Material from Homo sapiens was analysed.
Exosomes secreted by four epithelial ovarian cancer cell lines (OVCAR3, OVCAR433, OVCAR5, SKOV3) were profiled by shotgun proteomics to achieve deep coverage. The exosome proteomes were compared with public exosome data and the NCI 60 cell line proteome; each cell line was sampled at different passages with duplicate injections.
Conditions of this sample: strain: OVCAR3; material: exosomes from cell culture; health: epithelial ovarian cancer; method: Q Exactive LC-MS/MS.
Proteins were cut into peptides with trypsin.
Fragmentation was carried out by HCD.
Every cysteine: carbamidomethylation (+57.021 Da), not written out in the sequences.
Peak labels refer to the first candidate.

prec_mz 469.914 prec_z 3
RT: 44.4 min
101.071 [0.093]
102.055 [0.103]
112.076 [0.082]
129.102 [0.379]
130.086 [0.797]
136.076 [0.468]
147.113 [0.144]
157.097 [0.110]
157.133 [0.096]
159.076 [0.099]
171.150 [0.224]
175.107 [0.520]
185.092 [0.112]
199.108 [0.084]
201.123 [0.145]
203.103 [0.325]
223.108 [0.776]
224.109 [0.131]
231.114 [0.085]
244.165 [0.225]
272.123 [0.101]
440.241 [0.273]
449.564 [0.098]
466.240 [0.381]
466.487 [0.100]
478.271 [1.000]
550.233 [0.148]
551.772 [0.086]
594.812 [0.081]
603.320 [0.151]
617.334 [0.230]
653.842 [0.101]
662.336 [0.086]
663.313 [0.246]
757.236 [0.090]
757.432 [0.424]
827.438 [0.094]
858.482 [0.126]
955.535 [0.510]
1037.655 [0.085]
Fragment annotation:
147.11: y1 +K
244.17: y2 +P
757.43: y6
858.48: y7 +T
955.54: y8 +P
478.27: y8^2
603.32: y10^2 +SY
653.84: y11^2 +T
203.10: b2 +TT
129.10: y1-H2O
130.09: y1-NH3
185.09: b2-H2O
272.12: b3-H2O
175.11: a2
199.11: PT internal
136.08: imm Y
Proposed sequence: TTSYPTPRPYPK
Assignment confidence: confident
Theoretical neutral mass: 1406.7194 Da
Intensity explained: 58%
Bond coverage: 7 of 11
Protein's organism: Homo sapiens
Observed mass: 1406.720 Da